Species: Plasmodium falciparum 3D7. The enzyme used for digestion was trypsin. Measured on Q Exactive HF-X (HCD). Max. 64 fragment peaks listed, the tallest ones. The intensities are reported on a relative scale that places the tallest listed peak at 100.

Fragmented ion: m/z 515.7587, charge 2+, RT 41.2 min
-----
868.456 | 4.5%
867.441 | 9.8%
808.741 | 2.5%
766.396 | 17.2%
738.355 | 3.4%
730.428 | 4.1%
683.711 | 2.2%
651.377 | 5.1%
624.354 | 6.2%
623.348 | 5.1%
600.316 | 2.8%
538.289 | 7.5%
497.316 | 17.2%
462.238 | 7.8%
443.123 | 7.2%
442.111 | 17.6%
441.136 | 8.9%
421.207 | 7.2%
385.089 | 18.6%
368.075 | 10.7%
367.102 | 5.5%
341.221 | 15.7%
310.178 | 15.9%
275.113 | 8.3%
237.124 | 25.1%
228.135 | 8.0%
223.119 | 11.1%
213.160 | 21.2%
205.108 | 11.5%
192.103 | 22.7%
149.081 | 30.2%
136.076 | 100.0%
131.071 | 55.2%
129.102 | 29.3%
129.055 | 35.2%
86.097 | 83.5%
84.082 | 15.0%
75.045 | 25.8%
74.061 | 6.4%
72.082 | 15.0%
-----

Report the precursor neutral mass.
From (m/z − 1.00728) × 2 we get 1029.503 Da.

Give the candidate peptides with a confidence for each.
#1 YTDLVEYK (very high)

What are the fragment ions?
136.076 = imm. Y, 86.097 = imm. L/I, 129.102 = y1-H2O, 237.124 = a2, 213.160 = int LV, 766.396 = y6, 310.178 = y2, 84.082 = imm. K-NH3, 72.082 = imm. V, 867.441 = y7, 538.289 = y4, 421.207 = y3-H2O, 74.061 = imm. T, 651.377 = y5

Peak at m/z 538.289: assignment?
For m/z 538.289, the assignment is y4: the last 4 residues (VEYK), charge 1+.

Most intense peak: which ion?
m/z 136.076 represents imm. Y, namely the immonium ion of tyrosine.

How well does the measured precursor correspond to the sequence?
m/z (calc) = 515.7582; error = +0.9 ppm.

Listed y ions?
y2, y4, y5, y6 and y7.